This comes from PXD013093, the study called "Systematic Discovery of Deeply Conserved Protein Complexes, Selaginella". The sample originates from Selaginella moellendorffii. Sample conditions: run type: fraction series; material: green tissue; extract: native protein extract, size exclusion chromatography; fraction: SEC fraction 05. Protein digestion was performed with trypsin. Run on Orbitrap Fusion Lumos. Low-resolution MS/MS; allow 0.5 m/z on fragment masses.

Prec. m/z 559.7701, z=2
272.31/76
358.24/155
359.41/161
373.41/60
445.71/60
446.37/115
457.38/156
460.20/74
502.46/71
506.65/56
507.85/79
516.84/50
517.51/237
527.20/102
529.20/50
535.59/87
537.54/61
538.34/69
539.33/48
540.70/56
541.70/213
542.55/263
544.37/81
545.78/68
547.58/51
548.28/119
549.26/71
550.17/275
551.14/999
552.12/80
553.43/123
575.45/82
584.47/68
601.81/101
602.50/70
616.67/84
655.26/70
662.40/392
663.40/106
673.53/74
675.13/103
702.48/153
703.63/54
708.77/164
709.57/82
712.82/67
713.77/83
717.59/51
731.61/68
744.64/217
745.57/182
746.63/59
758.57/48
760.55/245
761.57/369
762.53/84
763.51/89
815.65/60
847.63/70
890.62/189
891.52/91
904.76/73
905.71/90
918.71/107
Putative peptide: DLEVSESSPR
P(correct): 99%
PTMs: none | Theoretical neutral mass: 1117.5251 Da | Error: +0.5 ppm | Intensity explained: 44% | Bond coverage: 8 of 9 | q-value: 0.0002 | Precursor neutral mass: 1117.526 Da | Residues whose order the peaks leave open: P9-R10
Labelled peaks: 551.14 (precursor-18(2+)) | 662.40 (y6) | 761.57 (y7) | 760.55 (b7) | 890.62 (y8) | 359.41 (y3) | 457.38 (b4) | 358.24 (b3) | 446.37 (y4) | 663.40 (y6 iso1) | 891.52 (y8 iso1) | 762.53 (y7 iso1) | 575.45 (y5) | 544.37 (b5) | 272.31 (y2) | 673.53 (b6) | 502.46 (y9(2+)) | 847.63 (b8)